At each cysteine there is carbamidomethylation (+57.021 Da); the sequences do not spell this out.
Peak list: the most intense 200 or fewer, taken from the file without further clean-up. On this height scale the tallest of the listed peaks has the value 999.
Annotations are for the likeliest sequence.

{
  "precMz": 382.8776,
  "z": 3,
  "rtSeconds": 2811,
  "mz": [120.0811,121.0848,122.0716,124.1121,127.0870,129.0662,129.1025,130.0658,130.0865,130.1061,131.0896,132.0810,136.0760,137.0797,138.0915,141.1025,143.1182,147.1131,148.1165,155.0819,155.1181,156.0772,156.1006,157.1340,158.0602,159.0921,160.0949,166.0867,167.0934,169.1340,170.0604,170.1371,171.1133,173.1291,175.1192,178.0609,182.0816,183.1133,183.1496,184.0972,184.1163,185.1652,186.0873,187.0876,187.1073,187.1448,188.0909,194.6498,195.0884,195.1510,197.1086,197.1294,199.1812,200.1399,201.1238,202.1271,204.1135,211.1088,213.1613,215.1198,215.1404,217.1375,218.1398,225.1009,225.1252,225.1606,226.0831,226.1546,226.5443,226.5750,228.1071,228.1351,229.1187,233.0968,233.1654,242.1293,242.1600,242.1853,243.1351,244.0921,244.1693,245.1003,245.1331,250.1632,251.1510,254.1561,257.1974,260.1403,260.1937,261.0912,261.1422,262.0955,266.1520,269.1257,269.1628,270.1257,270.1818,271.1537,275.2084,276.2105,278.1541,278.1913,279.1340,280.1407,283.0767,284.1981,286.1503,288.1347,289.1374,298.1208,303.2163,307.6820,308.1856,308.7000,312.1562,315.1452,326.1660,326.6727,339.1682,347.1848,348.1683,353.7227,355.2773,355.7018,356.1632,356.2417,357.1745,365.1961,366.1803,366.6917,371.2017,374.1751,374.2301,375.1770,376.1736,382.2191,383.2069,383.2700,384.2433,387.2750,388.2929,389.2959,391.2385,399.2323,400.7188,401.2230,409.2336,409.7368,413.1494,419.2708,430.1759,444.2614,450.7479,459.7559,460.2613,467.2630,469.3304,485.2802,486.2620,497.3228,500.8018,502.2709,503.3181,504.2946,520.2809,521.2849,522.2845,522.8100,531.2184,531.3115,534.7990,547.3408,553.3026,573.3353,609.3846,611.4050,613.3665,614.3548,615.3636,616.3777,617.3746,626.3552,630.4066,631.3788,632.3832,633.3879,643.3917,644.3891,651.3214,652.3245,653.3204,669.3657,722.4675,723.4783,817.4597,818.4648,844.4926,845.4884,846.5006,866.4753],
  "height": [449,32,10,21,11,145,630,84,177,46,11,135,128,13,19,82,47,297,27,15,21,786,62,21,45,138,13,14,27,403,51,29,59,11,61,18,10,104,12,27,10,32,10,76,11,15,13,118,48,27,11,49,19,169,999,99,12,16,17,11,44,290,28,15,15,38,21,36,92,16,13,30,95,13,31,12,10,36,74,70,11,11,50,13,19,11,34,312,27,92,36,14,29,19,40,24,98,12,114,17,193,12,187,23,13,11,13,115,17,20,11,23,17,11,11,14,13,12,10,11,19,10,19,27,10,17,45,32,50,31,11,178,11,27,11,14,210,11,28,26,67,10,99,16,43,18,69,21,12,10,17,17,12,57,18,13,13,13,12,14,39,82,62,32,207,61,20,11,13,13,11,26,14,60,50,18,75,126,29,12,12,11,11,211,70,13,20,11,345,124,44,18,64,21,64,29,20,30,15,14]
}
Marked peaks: 147.1131 = y1 | 275.2084 = y2 | 388.2929 = y3 | 194.6498 = y3^2 | 503.3181 = y4 | 631.3788 = y5 | 817.4597 = y6 | 409.2336 = y6^2 | 459.7559 = y7^2 | 229.1187 = b2 | 129.1025 = y1-H2O | 130.0865 = y1-NH3 | 257.1974 = y2-H2O | 613.3665 = y5-H2O | 614.3548 = y5-NH3 | 307.6820 = y5-NH3^2 | 400.7188 = y6-NH3^2 | 450.7479 = y7-H2O^2 | 211.1088 = b2-H2O | 312.1562 = b3-H2O | 201.1238 = a2 | 357.1745 = internal QDI | 430.1759 = internal WQD | 531.2184 = internal TWQD | 159.0921 = imm. W | 130.1061 = y1-H2O iso1 | 131.0896 = y1-NH3 iso1 | 148.1165 = y1 iso1 | 160.0949 = imm. W iso1 | 195.1510 = y3^2 iso1 | 202.1271 = a2 iso1 | 276.2105 = y2 iso1 | 308.1856 = y5-NH3^2 iso1 | 389.2959 = y3 iso1 | 401.2230 = y6-NH3^2 iso1 | 409.7368 = y6^2 iso1 | 460.2613 = y7^2 iso1 | 615.3636 = y5-NH3 iso1 | 632.3832 = y5 iso1 | 633.3879 = y5 iso2 | 818.4648 = y6 iso1
ID: DLTWQDIKK
Estimated probability: 99%
Mods: none
Protein: Type-4 uracil-DNA glycosylase (Ferpe_0382, H9UAH9)
Protein positions: 176-184
Order taken from the database: D1-L2

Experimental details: This one is from Fervidobacterium pennivorans DSM 9078. Experimental condition: strain: DSM 9078; genome: CP003260. Proteolysis was carried out with trypsin. Instrument: Orbitrap Exploris 480.